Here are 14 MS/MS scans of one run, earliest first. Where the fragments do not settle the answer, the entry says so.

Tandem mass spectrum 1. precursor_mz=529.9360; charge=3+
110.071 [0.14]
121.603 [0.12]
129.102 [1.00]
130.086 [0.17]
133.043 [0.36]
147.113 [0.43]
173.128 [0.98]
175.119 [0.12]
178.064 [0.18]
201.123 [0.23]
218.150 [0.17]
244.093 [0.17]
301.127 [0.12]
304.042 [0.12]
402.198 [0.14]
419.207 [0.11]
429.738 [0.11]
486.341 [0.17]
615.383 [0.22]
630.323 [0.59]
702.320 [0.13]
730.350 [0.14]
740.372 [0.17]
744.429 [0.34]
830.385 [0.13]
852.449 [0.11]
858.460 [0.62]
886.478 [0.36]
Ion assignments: 147.11: y1; 218.15: y2; 630.32: y5; 886.48: y7; 730.35: y12^2; 402.20: b4; 702.32: b6; 129.10: y1-H2O; 130.09: y1-NH3; 201.12: y2-NH3; 110.07: imm H
Sequence: KGTDYHKQPWQ[+0.9840]AK (95%)
Modified residues: deamidation on Q11

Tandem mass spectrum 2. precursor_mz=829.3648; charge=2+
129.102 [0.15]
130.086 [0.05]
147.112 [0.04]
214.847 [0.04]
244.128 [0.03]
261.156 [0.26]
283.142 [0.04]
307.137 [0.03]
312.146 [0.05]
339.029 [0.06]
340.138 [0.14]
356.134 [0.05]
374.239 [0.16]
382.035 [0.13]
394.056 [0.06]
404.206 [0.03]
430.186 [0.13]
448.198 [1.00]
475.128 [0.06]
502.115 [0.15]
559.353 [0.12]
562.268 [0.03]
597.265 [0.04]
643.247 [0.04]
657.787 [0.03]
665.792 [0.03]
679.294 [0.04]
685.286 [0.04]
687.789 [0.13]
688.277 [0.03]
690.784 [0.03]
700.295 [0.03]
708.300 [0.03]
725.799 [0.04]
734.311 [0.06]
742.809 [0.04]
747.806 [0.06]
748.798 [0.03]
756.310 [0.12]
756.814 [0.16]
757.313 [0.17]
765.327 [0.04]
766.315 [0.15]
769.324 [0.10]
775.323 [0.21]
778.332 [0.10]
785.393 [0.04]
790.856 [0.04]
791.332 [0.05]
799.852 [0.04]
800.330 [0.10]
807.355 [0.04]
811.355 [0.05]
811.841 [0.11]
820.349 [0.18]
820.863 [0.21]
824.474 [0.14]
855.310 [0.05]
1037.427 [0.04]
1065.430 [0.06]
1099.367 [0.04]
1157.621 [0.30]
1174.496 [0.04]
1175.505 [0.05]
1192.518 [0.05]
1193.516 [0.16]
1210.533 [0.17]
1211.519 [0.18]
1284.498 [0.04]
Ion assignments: 147.11: y1; 261.16: y2; 374.24: y3; 559.35: y5; 1210.53: y10; 448.20: b3; 855.31: b6; 1099.37: b8; 1284.50: b10; 756.31: b12^2; 129.10: y1-H2O; 130.09: y1-NH3; 244.13: y2-NH3; 1192.52: y10-H2O; 1193.52: y10-NH3; 597.27: y10-NH3^2; 665.79: y11-NH3^2; 430.19: b3-H2O; 690.78: b11-NH3^2; 747.81: b12-NH3^2; 283.14: a2; 820.35: precursor-H2O^2; 820.86: precursor-NH3^2; 756.81: b12^2 iso1; 757.31: b12^2 iso2
Sequence: FYHPEKEDGKLNK plus an iron(III) ion in place of three protons (+52.911 Da), site not determined (90%)

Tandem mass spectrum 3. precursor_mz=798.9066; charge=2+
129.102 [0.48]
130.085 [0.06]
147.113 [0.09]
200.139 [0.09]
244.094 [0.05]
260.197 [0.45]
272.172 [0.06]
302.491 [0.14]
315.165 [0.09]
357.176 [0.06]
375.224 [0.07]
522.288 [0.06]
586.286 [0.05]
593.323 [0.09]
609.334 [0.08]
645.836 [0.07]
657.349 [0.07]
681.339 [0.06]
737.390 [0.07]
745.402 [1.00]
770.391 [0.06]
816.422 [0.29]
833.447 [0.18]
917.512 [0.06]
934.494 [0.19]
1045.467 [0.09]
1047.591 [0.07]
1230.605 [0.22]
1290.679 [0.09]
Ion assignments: 147.11: y1; 260.20: y2; 593.32: y5; 745.40: b7; 129.10: y1-H2O; 130.09: y1-NH3
Sequence: DKLLAM[+15.9949]GSGNFGEIK isolated at M+1 (40%) or EMKELQTQYDALK (15%) or DKLLAM[+15.9949]GSGN[+0.9840]FGEIK (5%)

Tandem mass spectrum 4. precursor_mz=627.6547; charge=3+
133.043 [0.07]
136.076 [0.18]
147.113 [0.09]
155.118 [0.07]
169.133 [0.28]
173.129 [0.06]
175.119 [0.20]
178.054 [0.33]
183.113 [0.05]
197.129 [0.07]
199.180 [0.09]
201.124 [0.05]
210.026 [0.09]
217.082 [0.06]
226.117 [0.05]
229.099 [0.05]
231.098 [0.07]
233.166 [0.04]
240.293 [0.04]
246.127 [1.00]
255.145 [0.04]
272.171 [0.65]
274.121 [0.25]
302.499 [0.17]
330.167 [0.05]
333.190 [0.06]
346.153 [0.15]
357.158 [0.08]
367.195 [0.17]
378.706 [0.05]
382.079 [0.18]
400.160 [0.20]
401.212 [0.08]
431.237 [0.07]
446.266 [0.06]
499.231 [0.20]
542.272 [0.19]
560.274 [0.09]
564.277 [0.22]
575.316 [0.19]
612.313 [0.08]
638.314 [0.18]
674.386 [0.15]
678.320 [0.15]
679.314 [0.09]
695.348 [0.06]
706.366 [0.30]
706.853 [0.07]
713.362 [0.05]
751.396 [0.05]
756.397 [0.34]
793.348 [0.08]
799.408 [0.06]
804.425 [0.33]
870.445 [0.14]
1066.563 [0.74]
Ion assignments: 431.24: y3; 560.27: y4; 756.40: y6; 378.71: y6^2; 870.45: y7; 1066.56: y9; 706.37: y12^2; 804.43: y14^2; 274.12: b2; 542.27: y4-H2O; 133.04: a1; 246.13: a2; 346.15: int C[+57.0215]GK; 357.16: int PVC[+57.0215]
Sequence: C[+57.0215]LPVC[+57.0215]GKPVNPVEQRQ (90%)
Modified residues: carbamidomethylation on C1 and carbamidomethylation on C5; Termini: one end was not made by the enzyme

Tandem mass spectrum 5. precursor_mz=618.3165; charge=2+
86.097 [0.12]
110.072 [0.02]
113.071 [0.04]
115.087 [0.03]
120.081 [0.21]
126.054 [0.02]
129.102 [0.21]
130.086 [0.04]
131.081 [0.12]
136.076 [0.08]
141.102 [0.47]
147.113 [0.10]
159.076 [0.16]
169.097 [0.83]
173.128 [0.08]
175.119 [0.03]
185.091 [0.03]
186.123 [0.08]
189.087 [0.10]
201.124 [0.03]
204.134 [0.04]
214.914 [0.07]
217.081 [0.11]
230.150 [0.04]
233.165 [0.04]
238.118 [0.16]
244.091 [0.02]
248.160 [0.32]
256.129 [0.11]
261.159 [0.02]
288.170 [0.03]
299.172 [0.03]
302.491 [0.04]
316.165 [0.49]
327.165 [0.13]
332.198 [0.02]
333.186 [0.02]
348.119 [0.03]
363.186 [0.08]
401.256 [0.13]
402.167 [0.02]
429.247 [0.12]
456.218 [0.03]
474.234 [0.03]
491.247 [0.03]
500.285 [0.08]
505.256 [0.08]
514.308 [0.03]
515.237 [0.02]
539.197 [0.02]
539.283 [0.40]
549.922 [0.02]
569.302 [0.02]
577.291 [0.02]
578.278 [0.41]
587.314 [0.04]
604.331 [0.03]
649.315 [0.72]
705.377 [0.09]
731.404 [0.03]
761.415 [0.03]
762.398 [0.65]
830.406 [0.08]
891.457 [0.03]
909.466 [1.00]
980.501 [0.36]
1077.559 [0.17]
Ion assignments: 147.11: y1; 248.16: y2; 363.19: y3; 491.25: y4; 578.28: y5; 649.32: y6; 762.40: y7; 909.47: y8; 980.50: y9; 1077.56: y10; 539.28: y10^2; 159.08: b2; 256.13: b3; 327.17: b4; 474.23: b5; 587.31: b6; 129.10: y1-H2O; 130.09: y1-NH3; 230.15: y2-H2O; 891.46: y8-H2O; 238.12: b3-H2O; 569.30: b6-H2O; 131.08: a2; 299.17: a4; 141.10: int PA-CO; 169.10: int PA; 185.09: int SP; 189.09: int N[+0.9840]T-CO; 217.08: int N[+0.9840]T; 233.17: int FL-CO; 244.09: int QN[+0.9840]; 261.16: int FL; 316.17: int PAF; 332.20: int AFL; 429.25: int PAFL; 500.29: int PAFLA; 86.10: imm L/I; 120.08: imm F
Sequence: ASPAFLASQN[+0.9840]TK (98%)
Modified residues: deamidation on N10

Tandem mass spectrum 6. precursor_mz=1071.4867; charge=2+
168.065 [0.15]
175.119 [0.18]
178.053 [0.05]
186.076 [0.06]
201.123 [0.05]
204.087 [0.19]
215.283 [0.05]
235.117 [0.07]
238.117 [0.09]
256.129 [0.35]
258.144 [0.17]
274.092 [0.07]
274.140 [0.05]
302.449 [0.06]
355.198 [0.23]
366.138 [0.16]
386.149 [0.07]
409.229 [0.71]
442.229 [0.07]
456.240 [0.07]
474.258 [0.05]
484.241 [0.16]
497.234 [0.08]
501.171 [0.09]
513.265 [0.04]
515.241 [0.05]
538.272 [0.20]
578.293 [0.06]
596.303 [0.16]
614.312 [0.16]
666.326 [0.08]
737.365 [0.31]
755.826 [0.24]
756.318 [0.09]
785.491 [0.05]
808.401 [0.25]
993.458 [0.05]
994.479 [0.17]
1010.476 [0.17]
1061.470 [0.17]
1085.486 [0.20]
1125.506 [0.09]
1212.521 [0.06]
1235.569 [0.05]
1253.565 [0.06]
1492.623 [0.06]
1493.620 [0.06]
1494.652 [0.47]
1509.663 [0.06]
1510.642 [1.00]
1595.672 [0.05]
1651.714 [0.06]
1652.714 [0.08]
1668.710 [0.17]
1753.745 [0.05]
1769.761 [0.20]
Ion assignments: 175.12: y1; 409.23: y3; 538.27: y4; 666.33: y5; 737.37: y6; 808.40: y7; 1010.48: y8; 1125.51: y9; 1253.57: y10; 1510.64: y12; 755.83: y12^2; 1668.71: y14; 1769.76: y15; 274.14: b3; 474.26: b5; 993.46: y8-NH3; 1235.57: y10-H2O; 1492.62: y12-H2O; 1493.62: y12-NH3; 256.13: b3-H2O; 355.20: b4-H2O; 456.24: b5-H2O; 513.27: b6-H2O; 614.31: b7-H2O; 201.12: int TV; 235.12: int PH; 258.14: int VTG; 386.15: int PC[+57.0215]Q; 501.17: int PC[+57.0215]QD
Sequence: ATTVTGTPC[+57.0215]QDW[+15.9949]AAQEPHR (75%)

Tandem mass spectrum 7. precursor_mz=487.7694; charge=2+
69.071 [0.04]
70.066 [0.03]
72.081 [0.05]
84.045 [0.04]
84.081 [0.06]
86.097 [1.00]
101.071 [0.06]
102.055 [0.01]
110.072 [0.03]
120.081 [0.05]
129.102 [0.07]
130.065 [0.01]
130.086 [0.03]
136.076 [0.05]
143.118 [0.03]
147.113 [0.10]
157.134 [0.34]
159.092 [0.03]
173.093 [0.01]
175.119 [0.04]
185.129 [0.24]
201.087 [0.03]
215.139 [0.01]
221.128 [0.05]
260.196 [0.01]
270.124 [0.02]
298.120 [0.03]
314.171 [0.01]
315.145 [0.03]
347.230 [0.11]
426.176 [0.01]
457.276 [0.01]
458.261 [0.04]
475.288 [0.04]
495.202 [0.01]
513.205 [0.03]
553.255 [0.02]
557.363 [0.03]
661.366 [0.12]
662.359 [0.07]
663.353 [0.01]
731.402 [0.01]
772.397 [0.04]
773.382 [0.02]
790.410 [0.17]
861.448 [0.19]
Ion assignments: 147.11: y1; 260.20: y2; 347.23: y3; 475.29: y4; 661.37: y5; 790.41: y6; 861.45: y7; 185.13: b2; 314.17: b3; 129.10: y1-H2O; 130.09: y1-NH3; 457.28: y4-H2O; 458.26: y4-NH3; 772.40: y6-H2O; 773.38: y6-NH3; 157.13: a2; 173.09: int AQ[+0.9840]-CO; 201.09: int AQ[+0.9840]; 315.15: int WQ; 84.05: imm Q-NH3; 84.08: imm K-NH3; 86.10: imm L/I; 101.07: imm Q; 159.09: imm W
Sequence: IAQ[+0.9840]WQSLK (99%)
Modified residues: deamidation on Q3

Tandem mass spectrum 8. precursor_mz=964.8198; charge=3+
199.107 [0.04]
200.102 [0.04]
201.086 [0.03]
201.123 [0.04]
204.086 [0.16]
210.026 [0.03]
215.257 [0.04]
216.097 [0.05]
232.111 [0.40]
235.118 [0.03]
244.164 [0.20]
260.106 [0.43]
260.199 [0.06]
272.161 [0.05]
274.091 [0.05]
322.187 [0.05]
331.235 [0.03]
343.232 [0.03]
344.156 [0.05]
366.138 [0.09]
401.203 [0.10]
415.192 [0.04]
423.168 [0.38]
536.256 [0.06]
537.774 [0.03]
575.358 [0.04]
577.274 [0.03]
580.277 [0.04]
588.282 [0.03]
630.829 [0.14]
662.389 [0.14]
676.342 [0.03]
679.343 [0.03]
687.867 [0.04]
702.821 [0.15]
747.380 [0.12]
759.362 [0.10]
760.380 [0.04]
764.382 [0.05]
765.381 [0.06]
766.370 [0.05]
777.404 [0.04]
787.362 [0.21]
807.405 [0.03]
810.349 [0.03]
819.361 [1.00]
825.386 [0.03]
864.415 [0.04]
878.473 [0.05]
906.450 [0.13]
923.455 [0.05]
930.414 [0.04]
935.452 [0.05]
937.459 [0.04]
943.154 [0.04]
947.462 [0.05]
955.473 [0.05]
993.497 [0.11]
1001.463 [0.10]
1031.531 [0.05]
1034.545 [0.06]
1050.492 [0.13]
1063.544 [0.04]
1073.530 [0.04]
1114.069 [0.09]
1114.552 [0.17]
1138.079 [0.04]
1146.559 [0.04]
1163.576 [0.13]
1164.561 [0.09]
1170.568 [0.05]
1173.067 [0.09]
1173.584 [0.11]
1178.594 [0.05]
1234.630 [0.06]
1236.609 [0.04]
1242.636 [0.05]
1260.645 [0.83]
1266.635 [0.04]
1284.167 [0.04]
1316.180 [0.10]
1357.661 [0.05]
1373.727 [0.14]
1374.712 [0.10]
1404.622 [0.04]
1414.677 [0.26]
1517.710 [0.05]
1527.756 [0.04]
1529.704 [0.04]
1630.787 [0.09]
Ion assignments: 260.20: y2; 331.24: y3; 575.36: y5; 662.39: y6; 777.40: y7; 906.45: y8; 1034.55: y9; 1163.58: y10; 1260.65: y11; 630.83: y11^2; 1373.73: y12; 1063.54: y18^2; 1114.07: y19^2; 1234.63: y21^2; 1316.18: y22^2; 260.11: b2; 423.17: b3; 536.26: b4; 1404.62: b11; 702.82: b11^2; 1517.71: b12; 759.36: b12^2; 1630.79: b13; 864.42: b14^2; 760.38: y7-NH3; 1146.56: y10-NH3; 1242.64: y11-H2O; 1284.17: y22-CH4SO^2; 232.11: a2
Sequence: C[+57.0215]VYLQTSM[+15.9949]KYNILPEKEDSPFALK isolated at M+2 (99%)
Modified residues: carbamidomethylation on C1 and oxidation on M8

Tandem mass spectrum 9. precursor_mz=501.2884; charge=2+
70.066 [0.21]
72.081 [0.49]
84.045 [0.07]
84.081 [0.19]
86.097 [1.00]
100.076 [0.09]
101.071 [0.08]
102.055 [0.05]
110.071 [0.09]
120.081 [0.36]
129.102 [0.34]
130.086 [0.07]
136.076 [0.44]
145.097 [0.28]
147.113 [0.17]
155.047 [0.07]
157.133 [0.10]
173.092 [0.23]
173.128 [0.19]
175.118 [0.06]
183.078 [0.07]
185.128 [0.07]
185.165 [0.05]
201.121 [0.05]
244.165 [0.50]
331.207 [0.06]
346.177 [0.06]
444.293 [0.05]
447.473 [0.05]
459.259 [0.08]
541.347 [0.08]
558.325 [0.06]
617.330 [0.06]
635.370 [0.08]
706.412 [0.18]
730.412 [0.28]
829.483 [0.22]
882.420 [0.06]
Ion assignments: 147.11: y1; 244.17: y2; 617.33: y5; 730.41: y6; 829.48: y7; 173.09: b2; 129.10: y1-H2O; 130.09: y1-NH3; 145.10: a2; 70.07: imm P; 72.08: imm V; 84.08: imm K-NH3; 86.10: imm L/I; 136.08: imm Y
Sequence: ATVLN[-17.0265]YLPK (70%)

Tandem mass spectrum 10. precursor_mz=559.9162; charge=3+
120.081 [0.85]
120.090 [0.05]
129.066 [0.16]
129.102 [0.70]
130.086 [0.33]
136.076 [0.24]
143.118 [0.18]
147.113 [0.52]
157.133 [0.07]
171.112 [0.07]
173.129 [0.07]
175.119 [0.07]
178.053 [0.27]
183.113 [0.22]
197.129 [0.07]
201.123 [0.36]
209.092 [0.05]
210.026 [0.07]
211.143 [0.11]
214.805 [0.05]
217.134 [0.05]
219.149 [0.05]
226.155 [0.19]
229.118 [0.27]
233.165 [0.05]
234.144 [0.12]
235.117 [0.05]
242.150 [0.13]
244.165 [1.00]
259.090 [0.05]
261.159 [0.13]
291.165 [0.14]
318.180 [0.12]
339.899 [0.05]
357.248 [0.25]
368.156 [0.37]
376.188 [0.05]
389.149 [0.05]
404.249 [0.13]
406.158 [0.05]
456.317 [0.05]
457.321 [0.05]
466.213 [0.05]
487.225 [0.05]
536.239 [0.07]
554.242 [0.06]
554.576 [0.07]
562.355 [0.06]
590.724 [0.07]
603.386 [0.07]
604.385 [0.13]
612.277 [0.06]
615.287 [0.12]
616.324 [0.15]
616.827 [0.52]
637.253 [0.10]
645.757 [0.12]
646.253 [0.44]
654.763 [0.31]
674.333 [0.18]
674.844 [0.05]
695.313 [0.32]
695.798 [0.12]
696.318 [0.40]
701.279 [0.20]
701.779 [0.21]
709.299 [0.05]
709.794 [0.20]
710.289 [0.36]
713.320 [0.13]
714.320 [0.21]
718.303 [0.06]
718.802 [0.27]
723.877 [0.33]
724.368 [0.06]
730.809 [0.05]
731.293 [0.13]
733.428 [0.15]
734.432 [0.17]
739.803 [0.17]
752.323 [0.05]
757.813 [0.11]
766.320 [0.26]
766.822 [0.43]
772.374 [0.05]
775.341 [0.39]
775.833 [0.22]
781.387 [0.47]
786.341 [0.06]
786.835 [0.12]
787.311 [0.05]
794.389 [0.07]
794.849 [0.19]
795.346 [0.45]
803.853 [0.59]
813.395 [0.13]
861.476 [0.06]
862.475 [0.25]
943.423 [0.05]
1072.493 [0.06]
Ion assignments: 147.11: y1; 718.80: y11^2; 775.34: y12^2; 803.85: y13^2; 536.24: y13^3; 129.07: b2; 242.15: b3; 129.10: y1-H2O; 130.09: y1-NH3; 646.25: y10-NH3^2; 709.79: y11-H2O^2; 710.29: y11-NH3^2; 766.82: y12-NH3^2; 794.85: y13-H2O^2; 795.35: y13-NH3^2; 554.24: precursor-NH3^3; 120.08: imm F; 554.58: precursor-NH3^3 iso1
Sequence: AGLQAFFQVQEC[+57.0215]NK with a calcium ion in place of two protons (+37.947 Da); the site is not settled (35%)

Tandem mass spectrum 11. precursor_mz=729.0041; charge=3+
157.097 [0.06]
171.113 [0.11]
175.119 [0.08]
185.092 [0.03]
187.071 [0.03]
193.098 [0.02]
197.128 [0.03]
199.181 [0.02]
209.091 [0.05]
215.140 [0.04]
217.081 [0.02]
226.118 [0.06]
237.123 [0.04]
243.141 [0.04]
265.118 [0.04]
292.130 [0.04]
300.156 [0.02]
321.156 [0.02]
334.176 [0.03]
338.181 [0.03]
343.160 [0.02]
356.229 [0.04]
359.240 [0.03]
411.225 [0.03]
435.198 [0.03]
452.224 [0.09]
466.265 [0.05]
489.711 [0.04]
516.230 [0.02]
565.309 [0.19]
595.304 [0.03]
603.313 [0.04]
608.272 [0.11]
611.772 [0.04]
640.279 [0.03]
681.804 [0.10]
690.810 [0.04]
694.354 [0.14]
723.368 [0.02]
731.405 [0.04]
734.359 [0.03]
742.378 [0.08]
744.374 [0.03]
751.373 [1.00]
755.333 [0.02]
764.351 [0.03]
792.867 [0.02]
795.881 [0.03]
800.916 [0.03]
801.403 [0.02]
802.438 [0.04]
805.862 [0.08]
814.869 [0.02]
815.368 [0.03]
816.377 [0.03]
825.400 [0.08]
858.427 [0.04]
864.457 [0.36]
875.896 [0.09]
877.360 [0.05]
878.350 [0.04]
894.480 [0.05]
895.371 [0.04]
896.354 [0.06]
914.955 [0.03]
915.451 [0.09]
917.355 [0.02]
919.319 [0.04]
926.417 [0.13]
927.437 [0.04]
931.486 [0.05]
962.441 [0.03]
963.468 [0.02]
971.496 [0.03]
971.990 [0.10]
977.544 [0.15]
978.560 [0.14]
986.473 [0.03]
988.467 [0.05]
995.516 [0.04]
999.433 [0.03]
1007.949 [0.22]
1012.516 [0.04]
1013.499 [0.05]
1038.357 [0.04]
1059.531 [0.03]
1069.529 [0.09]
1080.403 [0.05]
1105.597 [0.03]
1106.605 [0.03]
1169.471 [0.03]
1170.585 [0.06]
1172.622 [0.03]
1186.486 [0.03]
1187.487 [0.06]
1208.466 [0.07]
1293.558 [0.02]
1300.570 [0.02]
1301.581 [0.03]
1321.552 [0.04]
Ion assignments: 175.12: y1; 338.18: y2; 452.22: y3; 565.31: y4; 694.35: y5; 751.37: y6; 864.46: y7; 977.54: y8; 1105.60: y9; 795.88: y13^2; 875.90: y14^2; 926.42: y15^2; 1007.95: y16^2; 171.11: b2; 334.18: b3; 1080.40: b9; 1208.47: b10; 1321.55: b11; 321.16: y2-NH3; 435.20: y3-NH3; 999.43: y16-NH3^2; 1293.56: a11; 187.07: int GE; 237.12: int YT-CO; 265.12: int YT; 292.13: int YQ; 300.16: int LGE; 1106.61: y9 iso1
Sequence: AVYTC[+57.0215]NEGYQLLGEINYR plus a sodium ion in place of a proton (+21.982 Da), site not determined (90%)

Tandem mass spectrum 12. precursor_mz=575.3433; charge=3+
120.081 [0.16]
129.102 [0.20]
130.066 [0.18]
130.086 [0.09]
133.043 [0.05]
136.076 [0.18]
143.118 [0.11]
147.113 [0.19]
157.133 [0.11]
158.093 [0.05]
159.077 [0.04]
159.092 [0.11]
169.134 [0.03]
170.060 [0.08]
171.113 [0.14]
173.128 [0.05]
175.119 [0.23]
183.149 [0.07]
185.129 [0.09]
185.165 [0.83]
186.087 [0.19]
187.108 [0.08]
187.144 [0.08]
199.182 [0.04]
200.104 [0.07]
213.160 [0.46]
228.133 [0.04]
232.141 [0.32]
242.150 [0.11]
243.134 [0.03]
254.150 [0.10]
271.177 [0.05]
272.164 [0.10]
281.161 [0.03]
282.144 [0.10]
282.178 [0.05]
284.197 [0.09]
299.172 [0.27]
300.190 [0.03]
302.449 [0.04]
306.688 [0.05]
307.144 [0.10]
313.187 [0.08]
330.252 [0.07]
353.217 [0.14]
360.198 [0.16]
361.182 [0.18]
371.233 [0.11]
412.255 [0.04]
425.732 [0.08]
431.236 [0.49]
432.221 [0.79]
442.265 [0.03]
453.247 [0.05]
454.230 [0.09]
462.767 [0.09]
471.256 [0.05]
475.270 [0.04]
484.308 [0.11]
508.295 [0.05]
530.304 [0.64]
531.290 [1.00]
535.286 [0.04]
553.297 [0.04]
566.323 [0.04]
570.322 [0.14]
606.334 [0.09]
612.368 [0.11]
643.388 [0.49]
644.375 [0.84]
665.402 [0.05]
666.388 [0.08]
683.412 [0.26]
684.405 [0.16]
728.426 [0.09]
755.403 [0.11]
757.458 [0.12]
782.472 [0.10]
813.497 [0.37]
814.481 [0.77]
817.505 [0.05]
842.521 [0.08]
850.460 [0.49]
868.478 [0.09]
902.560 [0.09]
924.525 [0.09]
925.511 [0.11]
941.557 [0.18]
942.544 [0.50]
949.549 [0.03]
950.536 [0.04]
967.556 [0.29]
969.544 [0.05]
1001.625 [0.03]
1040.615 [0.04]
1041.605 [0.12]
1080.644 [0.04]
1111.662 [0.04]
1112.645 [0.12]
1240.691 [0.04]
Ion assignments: 175.12: y1; 232.14: y2; 361.18: y3; 432.22: y4; 531.29: y5; 644.38: y6; 757.46: y7; 814.48: y8; 942.54: y9; 1041.61: y10; 1112.65: y11; 1240.69: y12; 213.16: b2; 300.19: b3; 371.23: b4; 484.31: b5; 612.37: b6; 683.41: b7; 782.47: b8; 967.56: b10; 1080.64: b11; 158.09: y1-NH3; 925.51: y9-NH3; 282.18: b3-H2O; 353.22: b4-H2O; 665.40: b7-H2O; 666.39: b7-NH3; 949.55: b10-H2O; 950.54: b10-NH3; 185.17: a2; 143.12: int AV-CO; 157.13: int AL-CO; 159.08: int SA; 171.11: int AV; 185.13: int AL; 186.09: int QG; 200.10: int QA; 228.13: int VQ; 242.15: int LQ; 284.20: int GLL; 299.17: int QAV; 313.19: int ALQ; 412.26: int LQAV
Sequence: VLSALQAVQGLLVAQ[+0.9840]GR (95%)
Modified residues: deamidation on Q15

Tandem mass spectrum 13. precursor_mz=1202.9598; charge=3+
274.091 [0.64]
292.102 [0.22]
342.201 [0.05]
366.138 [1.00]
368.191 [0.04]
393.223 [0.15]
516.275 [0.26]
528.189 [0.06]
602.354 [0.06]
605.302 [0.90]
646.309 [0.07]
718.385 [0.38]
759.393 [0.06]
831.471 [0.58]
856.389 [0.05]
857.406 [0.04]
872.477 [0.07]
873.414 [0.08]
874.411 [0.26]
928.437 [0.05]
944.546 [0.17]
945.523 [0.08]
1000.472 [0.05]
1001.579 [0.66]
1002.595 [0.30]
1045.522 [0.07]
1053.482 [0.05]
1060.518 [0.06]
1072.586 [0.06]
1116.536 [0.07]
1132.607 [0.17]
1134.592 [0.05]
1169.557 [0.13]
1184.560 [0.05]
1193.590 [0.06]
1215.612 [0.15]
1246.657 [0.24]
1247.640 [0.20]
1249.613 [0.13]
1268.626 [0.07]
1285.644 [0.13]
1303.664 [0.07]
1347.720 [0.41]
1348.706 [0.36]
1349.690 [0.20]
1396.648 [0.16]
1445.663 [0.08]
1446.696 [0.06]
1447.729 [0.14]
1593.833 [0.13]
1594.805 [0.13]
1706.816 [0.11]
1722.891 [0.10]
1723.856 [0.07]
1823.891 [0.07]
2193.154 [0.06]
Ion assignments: 393.22: y3; 605.30: y5; 718.39: y6; 831.47: y7; 944.55: y8; 1001.58: y9; 1132.61: y10; 1247.64: y11; 1348.71: y12; 1594.81: y14; 1723.86: y15; 2193.15: y20; 342.20: b3; 873.41: b8; 1285.64: b12; 1706.82: y15-NH3; 856.39: b8-NH3; 1268.63: b12-NH3; 874.41: b8 iso1
Sequence: LEVANM[+15.9949]QAELVAKPSVSVEFVTN[+0.9840]MGIIIPDFAR isolated at M+1 (70%) or LEVAN[+0.9840]M[+15.9949]QAELVAKPSVSVEFVTNMGIIIPDFAR isolated at M+1 (10%)

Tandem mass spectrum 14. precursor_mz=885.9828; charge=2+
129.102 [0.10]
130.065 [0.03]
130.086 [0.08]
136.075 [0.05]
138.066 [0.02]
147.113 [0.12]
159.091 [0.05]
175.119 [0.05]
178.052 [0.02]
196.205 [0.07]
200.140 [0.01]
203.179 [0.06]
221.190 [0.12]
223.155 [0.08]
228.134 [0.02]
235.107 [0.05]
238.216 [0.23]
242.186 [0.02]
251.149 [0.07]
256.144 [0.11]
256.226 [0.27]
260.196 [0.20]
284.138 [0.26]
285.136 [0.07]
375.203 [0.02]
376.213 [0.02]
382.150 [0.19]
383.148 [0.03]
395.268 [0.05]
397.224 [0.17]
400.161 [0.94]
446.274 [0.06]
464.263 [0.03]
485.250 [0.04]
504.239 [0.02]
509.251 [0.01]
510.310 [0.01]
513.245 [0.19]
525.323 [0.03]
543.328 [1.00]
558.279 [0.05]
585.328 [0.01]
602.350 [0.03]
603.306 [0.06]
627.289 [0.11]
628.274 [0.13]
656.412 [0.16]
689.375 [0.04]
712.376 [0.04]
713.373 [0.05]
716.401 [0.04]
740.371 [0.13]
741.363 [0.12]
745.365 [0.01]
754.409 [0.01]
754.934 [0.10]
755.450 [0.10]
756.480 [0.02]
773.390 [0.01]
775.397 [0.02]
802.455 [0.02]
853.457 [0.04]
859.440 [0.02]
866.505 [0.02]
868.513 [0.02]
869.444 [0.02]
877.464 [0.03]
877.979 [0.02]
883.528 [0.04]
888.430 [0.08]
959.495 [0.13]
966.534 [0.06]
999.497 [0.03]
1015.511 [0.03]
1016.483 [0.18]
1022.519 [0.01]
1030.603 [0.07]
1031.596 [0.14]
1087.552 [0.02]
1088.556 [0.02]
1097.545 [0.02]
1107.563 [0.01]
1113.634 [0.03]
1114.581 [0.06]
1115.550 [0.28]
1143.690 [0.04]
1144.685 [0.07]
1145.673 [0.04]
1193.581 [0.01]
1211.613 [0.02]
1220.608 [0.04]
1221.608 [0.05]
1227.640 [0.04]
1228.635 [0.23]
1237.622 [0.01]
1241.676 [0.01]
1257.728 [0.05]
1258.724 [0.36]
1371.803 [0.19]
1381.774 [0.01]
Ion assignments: 147.11: y1; 260.20: y2; 446.27: y3; 543.33: y4; 656.41: y5; 1030.60: y8; 1143.69: y9; 1258.72: y10; 1371.80: y11; 754.93: y12^2; 400.16: b3; 513.25: b4; 628.27: b5; 888.43: b7; 1016.48: b8; 1115.55: b9; 558.28: b9^2; 1228.64: b10; 129.10: y1-H2O; 130.09: y1-NH3; 242.19: y2-H2O; 866.51: y7-NH3; 382.15: b3-H2O; 1097.55: b9-H2O; 1211.61: b10-NH3; 235.11: a2; 485.25: a4; 1087.55: a9; 877.46: precursor-NH3^2; 200.14: int QV-CO; 223.16: int HI-CO; 228.13: int QV; 251.15: int HI; 256.14: int PW-CO; 284.14: int PW; 285.14: int FH; 375.20: int FQV; 397.22: int LPW; 510.31: int LPWL; 159.09: imm W; 1088.56: a9 iso1
Sequence: DFHIN[+0.9840]LFQVLPWLK (85%) or DFHINLFQ[+0.9840]VLPWLK (5%)
Positional isomers that this scan does not fully resolve.
Modified residues: deamidation on N5

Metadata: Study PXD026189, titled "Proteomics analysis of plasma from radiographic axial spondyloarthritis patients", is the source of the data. The sample comes from Homo sapiens. Conditions of this sample: material: depleted plasma; time: baseline; treatment: none (pre-treatment); clinical group: axial spondyloarthritis, responder. Enzyme used for proteolysis: trypsin. These spectra were measured on Q Exactive HF.